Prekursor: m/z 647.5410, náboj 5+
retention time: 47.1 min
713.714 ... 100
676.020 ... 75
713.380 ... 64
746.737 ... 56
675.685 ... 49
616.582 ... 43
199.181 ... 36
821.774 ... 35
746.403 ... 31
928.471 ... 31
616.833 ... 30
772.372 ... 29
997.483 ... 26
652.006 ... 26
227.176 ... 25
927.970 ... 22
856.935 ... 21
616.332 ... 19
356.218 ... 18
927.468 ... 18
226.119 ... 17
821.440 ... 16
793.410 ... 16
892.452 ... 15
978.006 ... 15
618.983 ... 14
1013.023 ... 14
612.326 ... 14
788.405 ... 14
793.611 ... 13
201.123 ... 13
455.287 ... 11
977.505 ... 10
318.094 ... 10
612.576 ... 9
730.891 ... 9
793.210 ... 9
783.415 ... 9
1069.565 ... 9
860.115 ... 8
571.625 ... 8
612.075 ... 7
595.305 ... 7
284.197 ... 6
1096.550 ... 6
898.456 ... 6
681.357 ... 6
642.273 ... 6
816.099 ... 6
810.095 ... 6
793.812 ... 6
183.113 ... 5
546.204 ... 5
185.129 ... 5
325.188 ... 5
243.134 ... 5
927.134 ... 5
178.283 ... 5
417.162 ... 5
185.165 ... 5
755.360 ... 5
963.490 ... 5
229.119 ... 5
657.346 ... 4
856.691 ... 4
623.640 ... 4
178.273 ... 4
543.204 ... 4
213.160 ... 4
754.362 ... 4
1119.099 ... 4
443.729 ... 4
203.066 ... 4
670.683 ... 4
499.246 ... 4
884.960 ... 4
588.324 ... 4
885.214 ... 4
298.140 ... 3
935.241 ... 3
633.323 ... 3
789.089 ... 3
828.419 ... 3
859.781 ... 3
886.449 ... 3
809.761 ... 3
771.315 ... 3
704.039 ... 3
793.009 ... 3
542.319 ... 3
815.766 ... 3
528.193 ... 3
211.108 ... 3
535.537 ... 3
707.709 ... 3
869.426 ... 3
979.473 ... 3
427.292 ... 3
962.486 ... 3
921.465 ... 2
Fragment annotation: 588.324 = y9++, 681.357 = y11++, 730.891 = y12++, 788.405 = y13++, 856.935 = y14++, 571.625 = y14+++, 892.452 = y15++, 595.305 = y15+++, 927.970 = y16++, 618.983 = y16+++, 977.505 = y17++, 652.006 = y17+++, 1013.023 = y18++, 675.685 = y18+++, 1069.565 = y19++, 713.380 = y19+++, 1119.099 = y20++, 746.403 = y20+++, 789.089 = y21+++, 821.440 = y22+++, 859.781 = y23+++, 927.134 = y25+++, 227.176 = b2, 356.218 = b3, 455.287 = b4, 542.319 = b5, 657.346 = b6, 772.372 = b7, 869.426 = b8, 997.483 = b9, 1096.550 = b10, 754.362 = b7-H2O, 979.473 = b9-H2O, 928.471 = b18-NH3++, 199.181 = a2, 427.292 = a4, 185.129 = internal-LA, 185.165 = internal-VL-CO, 201.123 = internal-EV-CO, 203.066 = internal-SD, 211.108 = internal-EV-H2O, 213.160 = internal-VL, 226.119 = internal-PQ, 229.119 = internal-EV, 243.134 = internal-LE, 284.197 = internal-VLA, 318.094 = internal-SDD, 325.188 = internal-PQV, 417.162 = internal-VSDD, 676.020 = y18+++ isotope, 713.714 = y19+++ isotope, 746.737 = y20+++ isotope, 821.774 = y22+++ isotope, 860.115 = y23+++ isotope, 978.006 = y17++ isotope
Possible sequences:
#1 LLEVSDDPQVLAVAAHDVGEYVRHYPRGK [99%]
Modified residues: none | Molecular formula: C144H225N41O44 | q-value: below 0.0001 | Neutral mass: 3232.669 Da | Order taken from the database: G19-E20, Y21-K29

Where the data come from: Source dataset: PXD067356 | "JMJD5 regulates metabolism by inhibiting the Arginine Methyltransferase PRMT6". The study's record names Homo sapiens and Mus musculus. Conditions of this sample: genotype: JMJD5 wild type. Cleaved with trypsin. Instrument = Orbitrap Fusion Lumos; fragmentation = HCD.